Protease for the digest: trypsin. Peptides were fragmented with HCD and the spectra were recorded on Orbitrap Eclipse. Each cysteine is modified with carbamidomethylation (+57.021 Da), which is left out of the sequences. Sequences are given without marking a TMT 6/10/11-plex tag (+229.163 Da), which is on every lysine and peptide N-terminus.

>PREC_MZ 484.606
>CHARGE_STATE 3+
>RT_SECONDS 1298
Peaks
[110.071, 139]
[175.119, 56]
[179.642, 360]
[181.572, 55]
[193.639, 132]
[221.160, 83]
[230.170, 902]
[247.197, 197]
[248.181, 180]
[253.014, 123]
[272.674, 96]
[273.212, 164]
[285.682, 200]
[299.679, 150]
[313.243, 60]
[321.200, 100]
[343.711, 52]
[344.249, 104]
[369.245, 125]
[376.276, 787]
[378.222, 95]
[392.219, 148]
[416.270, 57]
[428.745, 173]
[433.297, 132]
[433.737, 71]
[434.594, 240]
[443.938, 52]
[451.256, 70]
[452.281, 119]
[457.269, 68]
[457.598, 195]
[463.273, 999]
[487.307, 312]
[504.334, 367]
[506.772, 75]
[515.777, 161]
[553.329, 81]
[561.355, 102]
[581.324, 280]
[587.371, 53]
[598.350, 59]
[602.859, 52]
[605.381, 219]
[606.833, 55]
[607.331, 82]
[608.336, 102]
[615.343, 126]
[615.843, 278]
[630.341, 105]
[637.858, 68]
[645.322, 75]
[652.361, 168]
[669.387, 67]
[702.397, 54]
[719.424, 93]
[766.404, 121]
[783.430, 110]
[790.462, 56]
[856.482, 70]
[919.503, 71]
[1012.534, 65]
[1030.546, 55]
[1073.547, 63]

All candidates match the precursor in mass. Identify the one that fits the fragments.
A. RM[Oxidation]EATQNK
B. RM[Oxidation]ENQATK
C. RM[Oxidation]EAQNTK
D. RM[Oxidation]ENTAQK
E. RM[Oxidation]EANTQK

E = RM[Oxidation]EANTQK. Count the b and y ions that match: 5 for A, 4 for B, 5 for C, 5 for D and 7 for E.

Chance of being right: 0.99
Ion assignments:
  376.276 y1
  504.334 y2
  605.381 y3
  719.424 y4
  790.462 y5
  919.503 y6
  193.639 b1 2+
  487.307 y2-NH3
  587.371 y3-H2O
  702.397 y4-NH3
  598.350 b3-CH4SO
  645.322 b3-NH3
  669.387 b4-CH4SO
  783.430 b5-CH4SO
  1012.534 b7-CH4SO
  463.273 precursor-CH4SO 3+
  230.170 cleaved tag